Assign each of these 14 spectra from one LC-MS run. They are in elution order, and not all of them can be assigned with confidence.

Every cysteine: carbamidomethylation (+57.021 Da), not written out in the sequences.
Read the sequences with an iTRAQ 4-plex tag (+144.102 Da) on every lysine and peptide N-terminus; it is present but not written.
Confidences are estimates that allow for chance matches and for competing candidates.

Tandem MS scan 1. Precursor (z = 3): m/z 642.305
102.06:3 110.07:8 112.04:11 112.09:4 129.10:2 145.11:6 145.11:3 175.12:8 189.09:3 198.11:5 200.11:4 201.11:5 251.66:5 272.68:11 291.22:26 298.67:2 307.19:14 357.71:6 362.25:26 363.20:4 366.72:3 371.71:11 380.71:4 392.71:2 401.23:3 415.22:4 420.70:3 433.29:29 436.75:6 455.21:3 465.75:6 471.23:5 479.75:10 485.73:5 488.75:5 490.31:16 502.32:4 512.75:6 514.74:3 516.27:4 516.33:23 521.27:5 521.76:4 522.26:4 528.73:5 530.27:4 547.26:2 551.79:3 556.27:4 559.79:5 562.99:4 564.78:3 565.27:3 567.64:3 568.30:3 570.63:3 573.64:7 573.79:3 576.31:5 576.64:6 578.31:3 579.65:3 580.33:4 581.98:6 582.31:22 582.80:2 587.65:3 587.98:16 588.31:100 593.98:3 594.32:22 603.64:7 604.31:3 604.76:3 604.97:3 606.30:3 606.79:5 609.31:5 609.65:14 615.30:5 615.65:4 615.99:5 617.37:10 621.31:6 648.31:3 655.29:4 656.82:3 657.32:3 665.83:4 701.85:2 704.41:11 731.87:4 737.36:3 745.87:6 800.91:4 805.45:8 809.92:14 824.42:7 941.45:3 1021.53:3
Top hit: RSRS(+79.97)ESETSTM(+15.99)AAK (90%); RS(+79.97)RSESETSTM(+15.99)AAK (5%)
Localization is not certain.
Peak assignments (first sequence):
* 291.22 = y1
* 362.25 = y2
* 433.29 = y3
* 580.33 = y4
* 272.68 = b3 2+
* 420.70 = b5 2+
* 528.73 = b7 2+
* 516.33 = y4-CH4SO
* 617.37 = y5-CH4SO
* 704.41 = y6-CH4SO
* 805.45 = y7-CH4SO
* 1021.53 = y9-CH4SO
* 307.19 = b4-H3PO4 2+
* 371.71 = b5-H3PO4 2+
* 415.22 = b6-H3PO4 2+
* 455.21 = b6-H2O 2+
* 479.75 = b7-H3PO4 2+
* 530.27 = b8-H3PO4 2+
* 573.79 = b9-H3PO4 2+
* 609.65 = precursor-H3PO4 3+
* 102.06 = imm(E)
* 112.09 = imm(R-NH3)
* 145.11 = whole tag

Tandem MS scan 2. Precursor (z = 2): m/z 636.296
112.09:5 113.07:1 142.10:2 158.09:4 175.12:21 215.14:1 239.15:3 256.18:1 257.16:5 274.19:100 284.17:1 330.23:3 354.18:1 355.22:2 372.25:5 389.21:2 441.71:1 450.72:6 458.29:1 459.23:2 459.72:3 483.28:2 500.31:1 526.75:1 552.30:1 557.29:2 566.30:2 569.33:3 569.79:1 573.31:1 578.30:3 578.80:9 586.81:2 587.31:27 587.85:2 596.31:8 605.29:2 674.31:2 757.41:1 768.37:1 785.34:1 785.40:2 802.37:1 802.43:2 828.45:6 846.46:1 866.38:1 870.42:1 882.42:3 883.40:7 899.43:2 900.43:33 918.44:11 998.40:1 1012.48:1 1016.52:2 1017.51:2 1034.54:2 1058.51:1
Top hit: ARQS(+79.97)SEDVR (98%)
Peak assignments:
* 175.12 = y1
* 274.19 = y2
* 389.21 = y3
* 605.29 = y5
* 372.25 = b2
* 500.31 = b3
* 998.40 = b7
* 158.09 = y1-NH3
* 256.18 = y2-H2O
* 257.16 = y2-NH3
* 674.31 = y6-H3PO4
* 802.37 = y7-H3PO4
* 355.22 = b2-NH3
* 483.28 = b3-NH3
* 569.33 = b4-H3PO4
* 785.40 = b6-H3PO4
* 900.43 = b7-H3PO4
* 450.72 = b7-H3PO4 2+
* 587.31 = precursor-H3PO4 2+
* 112.09 = imm(R-NH3)

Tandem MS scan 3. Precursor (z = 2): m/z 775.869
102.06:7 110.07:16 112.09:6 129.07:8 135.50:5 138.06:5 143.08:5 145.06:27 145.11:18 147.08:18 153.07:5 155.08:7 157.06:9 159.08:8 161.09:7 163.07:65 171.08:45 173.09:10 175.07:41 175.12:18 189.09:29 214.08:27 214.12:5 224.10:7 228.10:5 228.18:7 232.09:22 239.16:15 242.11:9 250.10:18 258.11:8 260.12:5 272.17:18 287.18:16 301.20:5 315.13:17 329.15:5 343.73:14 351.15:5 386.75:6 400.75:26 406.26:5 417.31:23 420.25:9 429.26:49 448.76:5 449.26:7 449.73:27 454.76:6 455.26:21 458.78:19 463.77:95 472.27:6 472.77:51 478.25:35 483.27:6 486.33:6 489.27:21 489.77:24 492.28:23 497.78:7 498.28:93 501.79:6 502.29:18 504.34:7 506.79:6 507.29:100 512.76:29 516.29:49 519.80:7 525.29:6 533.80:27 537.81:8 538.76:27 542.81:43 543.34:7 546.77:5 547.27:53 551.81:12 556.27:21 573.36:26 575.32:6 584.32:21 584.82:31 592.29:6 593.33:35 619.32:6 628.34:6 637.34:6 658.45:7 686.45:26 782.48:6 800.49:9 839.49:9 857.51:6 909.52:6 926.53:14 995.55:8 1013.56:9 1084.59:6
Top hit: KSS(+79.97)LNGSSATSSG (90%); KS(+79.97)SLNGSSATSSG (5%)
Localization is not certain.
Peak assignments (first sequence):
* 163.07 = y2
* 250.10 = y3
* 351.15 = y4
* 417.31 = b1
* 504.34 = b2
* 478.25 = b6 2+
* 145.06 = y2-H2O
* 232.09 = y3-H2O
* 486.33 = b2-H2O
* 573.36 = b3-H3PO4
* 686.45 = b4-H3PO4
* 800.49 = b5-H3PO4
* 857.51 = b6-H3PO4
* 429.26 = b6-H3PO4 2+
* 472.77 = b7-H3PO4 2+
* 512.76 = b7-H2O 2+
* 516.29 = b8-H3PO4 2+
* 556.27 = b8-H2O 2+
* 551.81 = b9-H3PO4 2+
* 592.29 = b9-NH3 2+
* 242.11 = internal SAT-H2O
* 260.12 = internal SAT
* 145.11 = whole tag

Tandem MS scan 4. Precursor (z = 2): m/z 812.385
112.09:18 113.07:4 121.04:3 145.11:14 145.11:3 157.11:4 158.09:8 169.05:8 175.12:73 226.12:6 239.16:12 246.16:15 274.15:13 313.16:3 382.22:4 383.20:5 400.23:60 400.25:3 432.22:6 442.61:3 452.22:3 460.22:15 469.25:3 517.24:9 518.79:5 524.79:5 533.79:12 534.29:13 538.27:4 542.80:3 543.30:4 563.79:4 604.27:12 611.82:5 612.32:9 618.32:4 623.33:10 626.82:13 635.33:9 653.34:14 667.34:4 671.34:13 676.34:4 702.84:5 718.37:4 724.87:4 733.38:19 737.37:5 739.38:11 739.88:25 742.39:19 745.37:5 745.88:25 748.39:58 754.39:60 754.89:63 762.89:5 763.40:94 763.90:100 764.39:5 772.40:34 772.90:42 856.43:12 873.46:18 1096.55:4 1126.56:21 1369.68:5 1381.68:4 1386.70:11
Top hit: EGEGSLRPSS(+79.97)PQR (98%)
Peak assignments:
* 175.12 = y1
* 400.23 = y3
* 274.15 = b1
* 460.22 = b3
* 517.24 = b4
* 604.27 = b5
* 873.46 = b7
* 157.11 = y1-H2O
* 158.09 = y1-NH3
* 382.22 = y3-H2O
* 383.20 = y3-NH3
* 469.25 = y4-H3PO4
* 653.34 = y6-H3PO4
* 533.79 = y10-H3PO4 2+
* 626.82 = y12-H3PO4 2+
* 313.16 = b2-H2O
* 856.43 = b7-NH3
* 1126.56 = b10-H3PO4
* 563.79 = b10-H3PO4 2+
* 612.32 = b11-H3PO4 2+
* 676.34 = b12-H3PO4 2+
* 246.16 = a1
* 432.22 = a3
* 763.40 = precursor-H3PO4 2+
* 112.09 = imm(R-NH3)
* 145.11 = whole tag
* 534.29 = y10-H3PO4 2+ M+1
* 763.90 = precursor-H3PO4 2+ M+1

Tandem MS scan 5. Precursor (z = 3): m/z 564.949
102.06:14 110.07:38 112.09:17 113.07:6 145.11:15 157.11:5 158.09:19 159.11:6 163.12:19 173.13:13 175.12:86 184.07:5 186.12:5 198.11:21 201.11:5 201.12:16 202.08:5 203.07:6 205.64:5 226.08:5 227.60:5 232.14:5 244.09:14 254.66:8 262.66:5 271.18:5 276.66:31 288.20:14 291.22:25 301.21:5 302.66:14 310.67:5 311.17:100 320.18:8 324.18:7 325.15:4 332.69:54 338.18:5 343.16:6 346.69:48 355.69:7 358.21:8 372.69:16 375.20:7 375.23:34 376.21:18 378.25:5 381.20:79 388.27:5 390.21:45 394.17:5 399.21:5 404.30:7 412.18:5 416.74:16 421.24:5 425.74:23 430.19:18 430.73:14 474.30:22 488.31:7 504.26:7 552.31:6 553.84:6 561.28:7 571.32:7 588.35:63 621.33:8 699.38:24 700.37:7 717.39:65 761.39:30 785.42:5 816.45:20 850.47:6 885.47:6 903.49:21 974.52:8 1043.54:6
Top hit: RHNS(+79.97)ASVENVSLR (95%)
Peak assignments:
* 175.12 = y1
* 288.20 = y2
* 375.23 = y3
* 474.30 = y4
* 588.35 = y5
* 717.39 = y6
* 816.45 = y7
* 903.49 = y8
* 974.52 = y9
* 301.21 = b1
* 552.31 = b3
* 276.66 = b3 2+
* 157.11 = y1-H2O
* 158.09 = y1-NH3
* 271.18 = y2-NH3
* 358.21 = y3-NH3
* 571.32 = y5-NH3
* 699.38 = y6-H2O
* 700.37 = y6-NH3
* 885.47 = y8-H2O
* 1043.54 = y10-H3PO4
* 421.24 = b2-NH3
* 621.33 = b4-H3PO4
* 311.17 = b4-H3PO4 2+
* 346.69 = b5-H3PO4 2+
* 390.21 = b6-H3PO4 2+
* 430.19 = b6-H2O 2+
* 504.26 = b8-H3PO4 2+
* 561.28 = b9-H3PO4 2+
* 173.13 = internal SL-CO
* 201.12 = internal SL
* 226.08 = internal EN-H2O
* 244.09 = internal EN
* 325.15 = internal VEN-H2O
* 343.16 = internal VEN
* 102.06 = imm(E)
* 110.07 = imm(H)
* 112.09 = imm(R-NH3)
* 145.11 = whole tag

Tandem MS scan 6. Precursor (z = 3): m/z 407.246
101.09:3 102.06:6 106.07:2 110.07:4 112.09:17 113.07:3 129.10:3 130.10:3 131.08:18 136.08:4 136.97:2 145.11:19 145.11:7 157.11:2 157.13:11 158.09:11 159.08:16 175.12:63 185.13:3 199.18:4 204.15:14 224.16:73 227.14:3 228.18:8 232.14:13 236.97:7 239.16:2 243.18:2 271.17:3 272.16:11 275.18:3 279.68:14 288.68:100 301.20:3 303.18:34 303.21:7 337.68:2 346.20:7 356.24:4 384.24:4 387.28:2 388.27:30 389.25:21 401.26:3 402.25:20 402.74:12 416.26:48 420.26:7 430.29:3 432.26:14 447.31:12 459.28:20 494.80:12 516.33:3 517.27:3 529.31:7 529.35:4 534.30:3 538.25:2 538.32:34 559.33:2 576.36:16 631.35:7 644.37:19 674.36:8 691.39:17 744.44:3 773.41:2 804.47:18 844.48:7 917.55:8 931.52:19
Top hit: SALLDEKR (99%)
Peak assignments:
* 175.12 = y1
* 447.31 = y2
* 224.16 = y2 2+
* 576.36 = y3
* 288.68 = y3 2+
* 691.39 = y4
* 346.20 = y4 2+
* 804.47 = y5
* 402.74 = y5 2+
* 917.55 = y6
* 459.28 = y6 2+
* 494.80 = y7 2+
* 232.14 = b1
* 303.18 = b2
* 416.26 = b3
* 529.35 = b4
* 644.37 = b5
* 773.41 = b6
* 157.11 = y1-H2O
* 158.09 = y1-NH3
* 430.29 = y2-NH3
* 559.33 = y3-NH3
* 279.68 = y3-H2O 2+
* 674.36 = y4-NH3
* 337.68 = y4-NH3 2+
* 204.15 = a1
* 275.18 = a2
* 388.27 = a3
* 157.13 = internal AL-CO
* 185.13 = internal AL
* 384.24 = internal EK-H2O
* 402.25 = internal EK
* 517.27 = internal DEK
* 102.06 = imm(E)
* 112.09 = imm(R-NH3)
* 145.11 = whole tag

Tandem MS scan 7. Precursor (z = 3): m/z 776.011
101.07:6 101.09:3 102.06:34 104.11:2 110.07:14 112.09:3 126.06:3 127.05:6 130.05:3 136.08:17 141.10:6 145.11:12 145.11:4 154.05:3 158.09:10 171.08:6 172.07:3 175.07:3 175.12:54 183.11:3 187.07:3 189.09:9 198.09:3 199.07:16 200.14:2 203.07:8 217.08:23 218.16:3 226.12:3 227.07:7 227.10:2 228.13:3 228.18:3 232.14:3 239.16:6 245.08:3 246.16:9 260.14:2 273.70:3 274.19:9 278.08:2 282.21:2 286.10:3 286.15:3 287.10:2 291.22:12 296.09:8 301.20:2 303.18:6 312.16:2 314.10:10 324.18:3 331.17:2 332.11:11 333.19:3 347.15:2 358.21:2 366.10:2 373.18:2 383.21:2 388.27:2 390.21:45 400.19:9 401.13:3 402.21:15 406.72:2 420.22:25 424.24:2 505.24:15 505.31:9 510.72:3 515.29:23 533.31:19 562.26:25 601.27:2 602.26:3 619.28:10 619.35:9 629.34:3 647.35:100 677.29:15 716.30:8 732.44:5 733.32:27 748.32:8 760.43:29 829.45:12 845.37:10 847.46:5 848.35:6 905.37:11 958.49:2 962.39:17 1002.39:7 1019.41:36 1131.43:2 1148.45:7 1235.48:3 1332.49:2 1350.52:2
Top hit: TSSLNLSEDSEGGGDNNDSQR (99%)
Peak assignments:
* 175.12 = y1
* 303.18 = y2
* 390.21 = y3
* 505.24 = y4
* 619.28 = y5
* 733.32 = y6
* 848.35 = y7
* 905.37 = y8
* 962.39 = y9
* 1019.41 = y10
* 1148.45 = y11
* 1235.48 = y12
* 1350.52 = y13
* 246.16 = b1
* 333.19 = b2
* 420.22 = b3
* 533.31 = b4
* 647.35 = b5
* 760.43 = b6
* 847.46 = b7
* 158.09 = y1-NH3
* 286.15 = y2-NH3
* 373.18 = y3-NH3
* 601.27 = y5-H2O
* 602.26 = y5-NH3
* 716.30 = y6-NH3
* 1002.39 = y10-NH3
* 1131.43 = y11-NH3
* 402.21 = b3-H2O
* 515.29 = b4-H2O
* 629.34 = b5-H2O
* 829.45 = b7-H2O
* 958.49 = b8-H2O
* 218.16 = a1
* 505.31 = a4
* 619.35 = a5
* 732.44 = a6
* 172.07 = internal GGG
* 175.07 = internal SS
* 187.07 = internal EG
* 189.09 = internal SE-CO
* 199.07 = internal SE-H2O
* 200.14 = internal LN-CO
* 203.07 = internal DS
* 217.08 = internal SE
* 227.07 = internal ED-H2O
* 228.13 = internal LN
* 245.08 = internal ED
* 287.10 = internal GDN
* 314.10 = internal SED-H2O
* 332.11 = internal SED
* 101.07 = imm(Q)
* 102.06 = imm(E)
* 112.09 = imm(R-NH3)
* 145.11 = whole tag

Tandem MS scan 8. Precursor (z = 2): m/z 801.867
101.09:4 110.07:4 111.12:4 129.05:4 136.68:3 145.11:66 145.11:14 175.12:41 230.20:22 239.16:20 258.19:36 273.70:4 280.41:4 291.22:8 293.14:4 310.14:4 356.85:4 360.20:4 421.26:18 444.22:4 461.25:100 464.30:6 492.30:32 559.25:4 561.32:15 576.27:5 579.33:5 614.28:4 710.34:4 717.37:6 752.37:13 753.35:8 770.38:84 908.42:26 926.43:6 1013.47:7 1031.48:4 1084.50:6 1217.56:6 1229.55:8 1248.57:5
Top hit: IYASSS(+79.97)PPDTGQR (85%); IYASS(+79.97)SPPDTGQR (10%)
Localization is not certain.
Peak assignments (first sequence):
* 175.12 = y1
* 360.20 = y3
* 461.25 = y4
* 576.27 = y5
* 770.38 = y7
* 258.19 = b1
* 421.26 = b2
* 492.30 = b3
* 579.33 = b4
* 444.22 = y4-NH3
* 559.25 = y5-NH3
* 752.37 = y7-H2O
* 753.35 = y7-NH3
* 926.43 = y9-H3PO4
* 1013.47 = y10-H3PO4
* 1084.50 = y11-H3PO4
* 561.32 = b4-H2O
* 230.20 = a1
* 464.30 = a3
* 310.14 = internal PPD
* 145.11 = whole tag

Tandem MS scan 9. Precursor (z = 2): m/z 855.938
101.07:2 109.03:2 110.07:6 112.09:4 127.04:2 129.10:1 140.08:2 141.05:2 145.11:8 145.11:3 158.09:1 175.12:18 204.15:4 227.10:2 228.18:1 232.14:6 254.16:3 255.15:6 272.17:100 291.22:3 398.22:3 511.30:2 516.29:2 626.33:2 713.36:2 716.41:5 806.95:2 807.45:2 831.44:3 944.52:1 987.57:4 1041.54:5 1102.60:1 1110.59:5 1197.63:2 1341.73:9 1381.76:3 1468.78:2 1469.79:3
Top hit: SPS(+79.97)IDSIQKDPR (90%); S(+79.97)PSIDSIQKDPR (10%)
Localization is not certain.
Peak assignments (first sequence):
* 175.12 = y1
* 272.17 = y2
* 987.57 = y7
* 1102.60 = y8
* 232.14 = b1
* 158.09 = y1-NH3
* 254.16 = y2-H2O
* 255.15 = y2-NH3
* 1381.76 = y11-H3PO4
* 398.22 = b3-H3PO4
* 511.30 = b4-H3PO4
* 626.33 = b5-H3PO4
* 713.36 = b6-H3PO4
* 1341.73 = b10-H3PO4
* 204.15 = a1
* 806.95 = precursor-H3PO4 2+
* 516.29 = internal QKD
* 101.07 = imm(Q)
* 112.09 = imm(R-NH3)
* 145.11 = whole tag
* 807.45 = precursor-H3PO4 2+ M+1

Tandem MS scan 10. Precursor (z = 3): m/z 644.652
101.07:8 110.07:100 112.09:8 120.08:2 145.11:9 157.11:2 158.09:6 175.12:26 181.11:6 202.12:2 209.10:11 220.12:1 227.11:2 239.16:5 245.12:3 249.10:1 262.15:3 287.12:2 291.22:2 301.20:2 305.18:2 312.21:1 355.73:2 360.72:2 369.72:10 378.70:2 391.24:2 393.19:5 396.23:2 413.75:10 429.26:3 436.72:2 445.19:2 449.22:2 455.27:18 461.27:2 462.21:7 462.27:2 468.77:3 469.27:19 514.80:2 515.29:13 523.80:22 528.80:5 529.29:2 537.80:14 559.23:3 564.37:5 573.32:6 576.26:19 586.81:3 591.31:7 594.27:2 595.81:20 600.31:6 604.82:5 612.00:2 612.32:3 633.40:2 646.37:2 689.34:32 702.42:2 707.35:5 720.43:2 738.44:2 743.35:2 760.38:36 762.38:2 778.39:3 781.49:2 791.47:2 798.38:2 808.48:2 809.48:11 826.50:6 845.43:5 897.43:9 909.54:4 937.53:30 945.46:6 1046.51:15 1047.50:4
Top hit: FKSSAQHALNS(+79.97)MSR (99%)
Peak assignments:
* 175.12 = y1
* 262.15 = y2
* 393.19 = y3
* 564.37 = b2
* 738.44 = b4
* 369.72 = b4 2+
* 809.48 = b5
* 937.53 = b6
* 469.27 = b6 2+
* 537.80 = b7 2+
* 573.32 = b8 2+
* 157.11 = y1-H2O
* 158.09 = y1-NH3
* 245.12 = y2-NH3
* 462.21 = y4-H3PO4
* 576.26 = y5-H3PO4
* 689.34 = y6-H3PO4
* 760.38 = y7-H3PO4
* 897.43 = y8-H3PO4
* 449.22 = y8-H3PO4 2+
* 633.40 = b3-H2O
* 720.43 = b4-H2O
* 360.72 = b4-H2O 2+
* 791.47 = b5-H2O
* 396.23 = b5-H2O 2+
* 528.80 = b7-H2O 2+
* 529.29 = b7-NH3 2+
* 781.49 = a5
* 909.54 = a6
* 612.00 = precursor-H3PO4 3+
* 181.11 = internal HA-CO
* 209.10 = internal HA
* 101.07 = imm(Q)
* 110.07 = imm(H)
* 112.09 = imm(R-NH3)
* 120.08 = imm(F)
* 145.11 = whole tag

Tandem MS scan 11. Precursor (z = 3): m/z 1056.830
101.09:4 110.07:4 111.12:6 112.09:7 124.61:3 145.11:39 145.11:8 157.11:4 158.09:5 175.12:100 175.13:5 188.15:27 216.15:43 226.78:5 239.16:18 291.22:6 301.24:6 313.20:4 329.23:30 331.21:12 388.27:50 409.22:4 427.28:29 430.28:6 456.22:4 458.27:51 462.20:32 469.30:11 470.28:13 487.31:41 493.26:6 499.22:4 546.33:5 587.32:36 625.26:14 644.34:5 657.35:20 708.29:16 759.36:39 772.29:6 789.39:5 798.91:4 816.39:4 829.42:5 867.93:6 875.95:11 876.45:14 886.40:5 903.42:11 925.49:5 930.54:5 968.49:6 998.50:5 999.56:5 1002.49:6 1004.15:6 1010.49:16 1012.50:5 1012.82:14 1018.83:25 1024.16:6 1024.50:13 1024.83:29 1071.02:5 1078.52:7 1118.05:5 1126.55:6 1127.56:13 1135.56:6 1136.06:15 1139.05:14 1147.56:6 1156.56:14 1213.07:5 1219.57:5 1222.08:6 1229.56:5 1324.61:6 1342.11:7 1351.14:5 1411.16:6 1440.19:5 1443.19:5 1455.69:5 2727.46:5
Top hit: ALEEGDGSVSGSSPRS(+79.97)DISQPASQDGVRR (55%); ALEEGDGSVS(+79.97)GSSPRSDISQPASQDGVRR (20%); ALEEGDGSVSGSS(+79.97)PRSDISQPASQDGVRR (10%); ALEEGDGSVSGS(+79.97)SPRSDISQPASQDGVRR (10%)
Localization is not certain.
Peak assignments (first sequence):
* 175.12 = y1
* 487.31 = y4
* 409.22 = y7 2+
* 493.26 = y9 2+
* 657.35 = y12 2+
* 216.15 = b1
* 329.23 = b2
* 458.27 = b3
* 587.32 = b4
* 644.34 = b5
* 759.36 = b6
* 816.39 = b7
* 903.42 = b8
* 1002.49 = b9
* 157.11 = y1-H2O
* 158.09 = y1-NH3
* 469.30 = y4-H2O
* 470.28 = y4-NH3
* 968.49 = y9-NH3
* 875.95 = y16-H3PO4 2+
* 1156.56 = y23-H3PO4 2+
* 188.15 = a1
* 301.24 = a2
* 430.28 = a3
* 1024.16 = precursor-H3PO4 3+
* 313.20 = internal GVR
* 499.22 = internal PASQD
* 112.09 = imm(R-NH3)
* 145.11 = whole tag
* 876.45 = y16-H3PO4 2+ M+1
* 1024.50 = precursor-H3PO4 3+ M+1
* 1024.83 = precursor-H3PO4 3+ M+2

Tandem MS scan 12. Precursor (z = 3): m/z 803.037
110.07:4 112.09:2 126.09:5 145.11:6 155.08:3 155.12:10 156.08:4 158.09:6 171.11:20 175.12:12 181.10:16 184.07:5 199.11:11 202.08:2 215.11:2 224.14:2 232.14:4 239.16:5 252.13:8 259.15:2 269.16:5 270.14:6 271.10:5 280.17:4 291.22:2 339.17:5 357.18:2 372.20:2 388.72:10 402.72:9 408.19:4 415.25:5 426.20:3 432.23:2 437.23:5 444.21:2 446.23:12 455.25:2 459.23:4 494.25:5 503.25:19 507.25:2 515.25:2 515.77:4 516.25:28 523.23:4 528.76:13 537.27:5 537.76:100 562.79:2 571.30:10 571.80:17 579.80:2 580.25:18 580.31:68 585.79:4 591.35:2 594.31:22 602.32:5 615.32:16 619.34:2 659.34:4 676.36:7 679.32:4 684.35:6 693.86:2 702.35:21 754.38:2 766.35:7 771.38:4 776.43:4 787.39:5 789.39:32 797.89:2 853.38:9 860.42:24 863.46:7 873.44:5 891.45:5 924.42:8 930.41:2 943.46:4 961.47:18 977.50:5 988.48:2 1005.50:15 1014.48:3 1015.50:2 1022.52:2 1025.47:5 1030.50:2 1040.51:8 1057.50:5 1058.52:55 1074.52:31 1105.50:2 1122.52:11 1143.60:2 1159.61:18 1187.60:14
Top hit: NRGFGQSNS(+79.97)LPTASSVGSGM(+15.99)GR (99%)
Peak assignments:
* 175.12 = y1
* 232.14 = y2
* 523.23 = y5
* 580.25 = y6
* 679.32 = y7
* 766.35 = y8
* 853.38 = y9
* 924.42 = y10
* 1025.47 = y11
* 1122.52 = y12
* 259.15 = b1
* 415.25 = b2
* 619.34 = b4
* 676.36 = b5
* 402.72 = b6 2+
* 891.45 = b7
* 446.23 = b7 2+
* 1005.50 = b8
* 503.25 = b8 2+
* 158.09 = y1-NH3
* 215.11 = y2-NH3
* 372.20 = y4-CH4SO
* 459.23 = y5-CH4SO
* 516.25 = y6-CH4SO
* 615.32 = y7-CH4SO
* 702.35 = y8-CH4SO
* 789.39 = y9-CH4SO
* 860.42 = y10-CH4SO
* 961.47 = y11-CH4SO
* 1058.52 = y12-CH4SO
* 1105.50 = y12-NH3
* 455.25 = b3-NH3
* 602.32 = b4-NH3
* 659.34 = b5-NH3
* 787.39 = b6-NH3
* 873.44 = b7-H2O
* 437.23 = b7-H2O 2+
* 988.48 = b8-NH3
* 494.25 = b8-H2O 2+
* 1074.52 = b9-H3PO4
* 537.76 = b9-H3PO4 2+
* 1187.60 = b10-H3PO4
* 594.31 = b10-H3PO4 2+
* 591.35 = a4
* 863.46 = a7
* 977.50 = a8
* 184.07 = internal GSG-H2O
* 202.08 = internal GSG
* 252.13 = internal PTA-H2O
* 270.14 = internal PTA
* 357.18 = internal PTAS
* 444.21 = internal PTASS
* 112.09 = imm(R-NH3)
* 145.11 = whole tag

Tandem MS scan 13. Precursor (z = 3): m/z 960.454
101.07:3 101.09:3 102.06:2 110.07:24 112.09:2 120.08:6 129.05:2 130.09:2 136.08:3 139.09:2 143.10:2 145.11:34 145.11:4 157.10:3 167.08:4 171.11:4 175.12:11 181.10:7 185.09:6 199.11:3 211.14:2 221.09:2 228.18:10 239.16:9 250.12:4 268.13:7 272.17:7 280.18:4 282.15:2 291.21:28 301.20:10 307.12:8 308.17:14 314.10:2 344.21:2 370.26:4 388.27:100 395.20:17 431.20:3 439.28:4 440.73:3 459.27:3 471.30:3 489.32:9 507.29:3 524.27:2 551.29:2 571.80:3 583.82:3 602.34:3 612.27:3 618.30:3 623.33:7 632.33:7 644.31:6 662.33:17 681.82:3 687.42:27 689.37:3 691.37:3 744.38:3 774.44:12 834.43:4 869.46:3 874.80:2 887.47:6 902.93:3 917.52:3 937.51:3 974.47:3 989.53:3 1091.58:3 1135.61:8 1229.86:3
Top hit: YSPTSPKYS(+79.97)PTS(+79.97)PTYSPTTPK (20%); YSPTS(+79.97)PKYS(+79.97)PTSPTYSPTTPK (20%); YSPTS(+79.97)PKYSPTS(+79.97)PTYSPTTPK (15%); YSPTSPKY(+79.97)SPTS(+79.97)PTYSPTTPK (10%); anything else (35%)
Localization is not certain.
Peak assignments (first sequence):
* 291.21 = y1
* 388.27 = y2
* 489.32 = y3
* 687.42 = y5
* 344.21 = y5 2+
* 774.44 = y6
* 937.51 = y7
* 1135.61 = y9
* 308.17 = b1
* 395.20 = b2
* 370.26 = y2-H2O
* 471.30 = y3-H2O
* 662.33 = b5-H2O
* 681.82 = b9-NH3 2+
* 280.18 = a1
* 157.10 = internal SP-CO
* 167.08 = internal SP-H2O
* 171.11 = internal PT-CO
* 181.10 = internal PT-H2O
* 185.09 = internal SP
* 199.11 = internal PT
* 136.08 = imm(Y)
* 145.11 = whole tag

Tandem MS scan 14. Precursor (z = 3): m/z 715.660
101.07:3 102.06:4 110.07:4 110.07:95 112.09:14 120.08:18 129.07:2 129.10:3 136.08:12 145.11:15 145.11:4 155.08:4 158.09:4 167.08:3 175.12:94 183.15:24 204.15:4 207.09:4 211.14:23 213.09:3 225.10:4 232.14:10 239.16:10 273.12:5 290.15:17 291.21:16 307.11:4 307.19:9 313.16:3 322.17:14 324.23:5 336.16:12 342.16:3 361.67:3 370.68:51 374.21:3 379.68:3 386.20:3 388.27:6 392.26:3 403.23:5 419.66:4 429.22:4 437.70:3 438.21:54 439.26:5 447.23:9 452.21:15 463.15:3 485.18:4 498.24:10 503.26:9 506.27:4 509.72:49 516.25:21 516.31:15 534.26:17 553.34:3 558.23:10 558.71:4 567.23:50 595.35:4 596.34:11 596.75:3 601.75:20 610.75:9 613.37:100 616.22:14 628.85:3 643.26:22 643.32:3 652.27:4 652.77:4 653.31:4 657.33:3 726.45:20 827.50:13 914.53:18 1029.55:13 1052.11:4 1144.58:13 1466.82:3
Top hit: SQSSHS(+79.97)YDDSTLPLIDR (99%)
Peak assignments:
* 175.12 = y1
* 290.15 = y2
* 403.23 = y3
* 516.31 = y4
* 613.37 = y5
* 307.19 = y5 2+
* 726.45 = y6
* 827.50 = y7
* 914.53 = y8
* 1029.55 = y9
* 1144.58 = y10
* 232.14 = b1
* 447.23 = b3
* 534.26 = b4
* 336.16 = b5 2+
* 419.66 = b6 2+
* 558.71 = b8 2+
* 616.22 = b9 2+
* 158.09 = y1-NH3
* 273.12 = y2-NH3
* 386.20 = y3-NH3
* 595.35 = y5-H2O
* 596.34 = y5-NH3
* 429.22 = b3-H2O
* 516.25 = b4-H2O
* 653.31 = b5-H2O
* 370.68 = b6-H3PO4 2+
* 452.21 = b7-H3PO4 2+
* 509.72 = b8-H3PO4 2+
* 567.23 = b9-H3PO4 2+
* 610.75 = b10-H3PO4 2+
* 204.15 = a1
* 506.27 = a4
* 183.15 = internal LP-CO
* 207.09 = internal SH-H2O
* 211.14 = internal LP
* 225.10 = internal SH
* 324.23 = internal LPL
* 439.26 = internal PLID
* 101.07 = imm(Q)
* 110.07 = imm(H)
* 112.09 = imm(R-NH3)
* 136.08 = imm(Y)
* 145.11 = whole tag

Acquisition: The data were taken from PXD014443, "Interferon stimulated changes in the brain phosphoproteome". Sample organism: Mus musculus. The sample: material: primary astrocytes; extract: singly phosphorylated peptides; fraction: 2. Proteins were subjected to digestion with trypsin. Analysis was carried out on Q Exactive.